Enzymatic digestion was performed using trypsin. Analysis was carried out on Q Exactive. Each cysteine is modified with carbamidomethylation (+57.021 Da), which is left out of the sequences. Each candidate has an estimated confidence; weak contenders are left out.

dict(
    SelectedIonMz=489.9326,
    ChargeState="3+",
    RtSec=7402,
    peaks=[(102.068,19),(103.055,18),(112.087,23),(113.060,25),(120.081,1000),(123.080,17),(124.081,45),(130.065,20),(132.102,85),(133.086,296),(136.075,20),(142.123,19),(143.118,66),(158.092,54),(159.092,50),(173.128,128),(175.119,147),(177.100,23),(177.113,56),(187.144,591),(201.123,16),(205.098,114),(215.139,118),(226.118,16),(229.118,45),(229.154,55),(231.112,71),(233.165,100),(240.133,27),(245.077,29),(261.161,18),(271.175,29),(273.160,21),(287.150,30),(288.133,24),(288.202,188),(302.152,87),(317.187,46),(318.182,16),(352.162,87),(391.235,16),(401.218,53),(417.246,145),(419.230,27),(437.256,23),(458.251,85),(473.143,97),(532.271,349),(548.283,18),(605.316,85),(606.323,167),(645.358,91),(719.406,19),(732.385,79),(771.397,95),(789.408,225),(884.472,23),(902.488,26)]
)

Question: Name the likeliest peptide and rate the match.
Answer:
* TLFGFIGSIDELR	99%

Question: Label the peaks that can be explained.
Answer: 112.087 [imm(R-NH3)], 120.081 [imm(F)], 158.092 [y1-NH3], 173.128 [internal SI-CO], 175.119 [y1], 177.100 [internal FG-CO], 187.144 [a2], 201.123 [internal SI], 205.098 [internal FG], 215.139 [b2], 229.118 [internal ID], 233.165 [internal LF-CO], 245.077 [internal DE], 261.161 [internal LF], 271.175 [y2-NH3], 288.202 [y2], 318.182 [internal LFG], 352.162 [internal FGF], 391.235 [a4], 401.218 [b4-H2O], 417.246 [y3], 419.230 [b4], 532.271 [y4], 548.283 [b5-H2O], 645.358 [y5], 732.385 [y6], 771.397 [y7-H2O], 789.408 [y7], 884.472 [y8-H2O], 902.488 [y8]

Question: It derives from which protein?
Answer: Serine/arginine-rich splicing factor 11 (srsf11, Q803U8), residues 25 to 37.

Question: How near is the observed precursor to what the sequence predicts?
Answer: The calculated m/z comes out at 489.9329, for an error of -0.7 ppm.

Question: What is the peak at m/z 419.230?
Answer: The identity of the m/z 419.230 peak is b4: the first 4 residues (TLFG), charge 1+.